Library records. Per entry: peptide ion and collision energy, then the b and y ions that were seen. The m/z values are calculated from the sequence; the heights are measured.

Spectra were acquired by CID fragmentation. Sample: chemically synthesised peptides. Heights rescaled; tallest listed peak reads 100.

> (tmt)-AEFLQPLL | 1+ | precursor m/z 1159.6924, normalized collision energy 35
430.250 [23.0] (b(2))
577.318 [56.0] (b(3))
690.402 [100.0] (b(4))
818.461 [68.0] (b(5))
915.514 [15.0] (b(6))
1028.598 [76.0] (b(7))

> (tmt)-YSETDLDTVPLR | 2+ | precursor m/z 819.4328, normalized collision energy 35
385.256 [9.0] (y(3))
393.234 [9.0] (b(1))
480.266 [4.0] (b(2))
484.324 [3.0] (y(4))
585.372 [100.0] (y(5))
609.308 [12.0] (b(3))
700.399 [3.0] (y(6))
710.356 [5.0] (b(4))
813.483 [23.0] (y(7))
825.383 [25.0] (b(5))
928.510 [3.0] (y(8))
938.467 [4.0] (b(6))
1029.557 [9.0] (y(9))
1053.494 [71.0] (b(7))
1154.542 [6.0] (b(8))
1158.600 [3.0] (y(10))
1245.632 [11.0] (y(11))
1253.610 [10.0] (b(9))
1463.747 [4.0] (b(11))

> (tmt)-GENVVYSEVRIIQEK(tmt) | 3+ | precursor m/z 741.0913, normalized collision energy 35
253.163 [1.7] (y(2)(2+))
287.192 [1.7] (b(1))
376.276 [48.3] (y(1))
416.234 [10.3] (b(2))
505.318 [15.5] (y(2))
508.327 [5.2] (y(6)(2+))
530.277 [13.8] (b(3))
557.861 [100.0] (y(7)(2+))
622.382 [3.4] (y(8)(2+))
629.346 [25.9] (b(4))
633.377 [24.1] (y(3))
665.898 [6.9] (y(9)(2+))
681.864 [25.9] (b(10)(2+))
728.414 [29.3] (b(5))
746.461 [12.1] (y(4))
747.430 [6.9] (y(10)(2+))
794.948 [6.9] (b(12)(2+))
796.964 [19.0] (y(11)(2+))
846.498 [10.3] (y(12)(2+))
858.978 [5.2] (b(13)(2+))
859.545 [31.0] (y(5))
891.477 [17.2] (b(6))
903.520 [31.0] (y(13)(2+))
923.499 [36.2] (b(14)(2+))
968.041 [5.2] (y(14)(2+))
978.509 [8.6] (b(7))
1015.646 [5.2] (y(6))
1107.552 [39.6] (b(8))
1114.715 [1.7] (y(7))
1206.620 [3.4] (b(9))
1493.853 [1.7] (y(10))